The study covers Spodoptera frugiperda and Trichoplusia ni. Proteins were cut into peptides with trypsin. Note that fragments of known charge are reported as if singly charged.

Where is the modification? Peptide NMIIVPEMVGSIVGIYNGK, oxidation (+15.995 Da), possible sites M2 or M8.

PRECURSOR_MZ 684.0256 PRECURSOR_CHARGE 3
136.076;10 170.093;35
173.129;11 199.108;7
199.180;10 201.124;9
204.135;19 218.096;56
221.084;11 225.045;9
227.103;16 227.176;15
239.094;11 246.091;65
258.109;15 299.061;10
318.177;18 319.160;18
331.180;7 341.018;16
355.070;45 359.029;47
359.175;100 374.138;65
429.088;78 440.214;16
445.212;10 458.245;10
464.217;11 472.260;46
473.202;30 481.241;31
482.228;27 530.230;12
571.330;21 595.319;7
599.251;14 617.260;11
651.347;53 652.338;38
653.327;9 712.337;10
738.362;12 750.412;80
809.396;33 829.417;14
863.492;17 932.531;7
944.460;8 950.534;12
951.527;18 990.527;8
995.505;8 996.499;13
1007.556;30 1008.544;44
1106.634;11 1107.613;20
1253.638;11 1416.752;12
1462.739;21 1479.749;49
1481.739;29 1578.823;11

The site of modification is M8; the peptide is NMIIVPEM[+15.9949]VGSIVGIYNGK. Modification at M8 explains b2 at 246.091, b3 at 359.175 and y14 at 1479.749; modification at M2 does not.

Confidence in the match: 0.99
Annotated peaks: {"359.175": "b3", "750.412": "y7", "246.091": "b2", "374.138": "int PEM[+15.9949]", "218.096": "a2", "651.347": "y6", "1479.749": "y14", "472.260": "b4", "481.241": "y4", "1007.556": "y10", "571.330": "b5", "1462.739": "y14-NH3", "204.135": "y2", "318.177": "y3", "863.492": "y8", "227.103": "int PE", "227.176": "int II", "530.230": "int PEM[+15.9949]VG", "950.534": "y9", "1578.823": "y15", "173.129": "int SI-CO", "617.260": "int PEM[+15.9949]VGS", "464.217": "y4-NH3", "1106.634": "y11", "199.180": "int II-CO", "136.076": "imm Y", "201.124": "int SI", "990.527": "y10-NH3", "944.460": "b8", "331.180": "a3", "199.108": "int PE-CO", "932.531": "y9-H2O"}